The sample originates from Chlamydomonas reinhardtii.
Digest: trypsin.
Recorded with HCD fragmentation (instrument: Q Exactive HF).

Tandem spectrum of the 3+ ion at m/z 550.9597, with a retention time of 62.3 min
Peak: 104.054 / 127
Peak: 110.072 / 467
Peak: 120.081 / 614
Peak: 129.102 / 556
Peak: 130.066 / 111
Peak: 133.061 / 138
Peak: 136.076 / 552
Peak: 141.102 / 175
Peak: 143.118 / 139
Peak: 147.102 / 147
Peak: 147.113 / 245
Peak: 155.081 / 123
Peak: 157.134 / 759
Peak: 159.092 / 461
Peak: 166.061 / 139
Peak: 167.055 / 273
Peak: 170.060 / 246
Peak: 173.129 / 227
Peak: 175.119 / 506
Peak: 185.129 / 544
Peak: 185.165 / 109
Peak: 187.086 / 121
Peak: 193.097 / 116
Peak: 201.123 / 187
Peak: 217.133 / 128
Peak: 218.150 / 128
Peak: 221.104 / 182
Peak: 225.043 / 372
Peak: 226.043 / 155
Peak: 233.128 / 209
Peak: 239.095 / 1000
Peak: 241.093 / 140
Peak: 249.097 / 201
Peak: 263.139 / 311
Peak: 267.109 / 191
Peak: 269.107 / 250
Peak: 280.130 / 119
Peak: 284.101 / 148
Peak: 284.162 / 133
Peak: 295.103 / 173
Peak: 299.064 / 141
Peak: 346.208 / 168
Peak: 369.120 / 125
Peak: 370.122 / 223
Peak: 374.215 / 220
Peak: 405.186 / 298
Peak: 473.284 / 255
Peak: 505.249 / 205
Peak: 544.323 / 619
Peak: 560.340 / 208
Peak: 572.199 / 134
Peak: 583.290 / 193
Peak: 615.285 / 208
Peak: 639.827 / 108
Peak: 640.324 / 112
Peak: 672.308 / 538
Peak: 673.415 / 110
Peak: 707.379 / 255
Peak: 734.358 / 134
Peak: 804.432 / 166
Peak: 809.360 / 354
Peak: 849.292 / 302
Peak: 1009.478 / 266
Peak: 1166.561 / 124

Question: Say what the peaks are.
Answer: y1 +R (175.12), y5 (615.29), y6 +G (672.31), y7 +H (809.36), y7++ (405.19), y9 +SL (1009.48), y9++ (505.25), y11++ +GV (583.29), y12++ +L (639.83), b2 +LA (185.13), a2 (157.13), imm. H (110.07), y12++ 13C (640.32)

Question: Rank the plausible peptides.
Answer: LASTLGVSLHGPNNDR
Est. probability: 99%
Further peaks fit a co-eluting peptide: MHMDGYNPYAVAQR, charge 3, m/z 551.58; its peaks: b2 (269.11), y3 (374.22), y4 (473.28), y5 (544.32), b5 (572.20), y6 (707.38), y7 (804.43)